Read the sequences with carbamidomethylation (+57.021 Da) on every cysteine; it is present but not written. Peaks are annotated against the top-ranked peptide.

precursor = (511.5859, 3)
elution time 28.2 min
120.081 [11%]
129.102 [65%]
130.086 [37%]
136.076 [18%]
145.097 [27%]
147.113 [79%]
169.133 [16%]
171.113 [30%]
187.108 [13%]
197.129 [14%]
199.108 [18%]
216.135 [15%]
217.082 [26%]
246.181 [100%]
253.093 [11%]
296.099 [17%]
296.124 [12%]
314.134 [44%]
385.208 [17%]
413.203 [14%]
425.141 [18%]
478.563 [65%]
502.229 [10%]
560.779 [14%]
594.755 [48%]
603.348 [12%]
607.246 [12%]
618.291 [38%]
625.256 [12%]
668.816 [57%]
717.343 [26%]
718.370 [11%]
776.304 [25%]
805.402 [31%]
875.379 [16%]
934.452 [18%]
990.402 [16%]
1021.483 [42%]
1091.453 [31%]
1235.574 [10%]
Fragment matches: 147.113 -> y1 | 246.181 -> y2 | 603.348 -> y5 | 718.370 -> y6 | 805.402 -> y7 | 934.452 -> y8 | 1021.483 -> y9 | 560.779 -> y10 2+ | 1235.574 -> y11 | 618.291 -> y11 2+ | 668.816 -> y12 2+ | 717.343 -> y13 2+ | 478.563 -> y13 3+ | 197.129 -> b2 | 413.203 -> b4 | 129.102 -> y1-H2O | 130.086 -> y1-NH3 | 169.133 -> a2 | 385.208 -> a4 | 171.113 -> int(PT-CO) | 187.108 -> int(VS) | 199.108 -> int(PT) | 217.082 -> int(TD) | 296.124 -> int(PTD-H2O) | 314.134 -> int(PTD)
Best candidate: VPTDVSESDKNDVK [firm]
PTMs: none; Precursor error: -0.5 ppm; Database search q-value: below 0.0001; Taxon: Trichoplusia ni; Precursor neutral mass: 1531.736 Da

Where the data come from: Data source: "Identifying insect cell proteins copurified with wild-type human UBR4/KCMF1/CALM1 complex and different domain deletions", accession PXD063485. Source species: Trichoplusia ni. Conditions of this sample: strain: High Five cells; material: purified recombinant human UBR4/KCMF1/CALM1 complex with copurified insect proteins; extract: HisTrap affinity and size-exclusion purification. Cleavage enzyme: trypsin. Instrument: Orbitrap Exploris 480, HCD.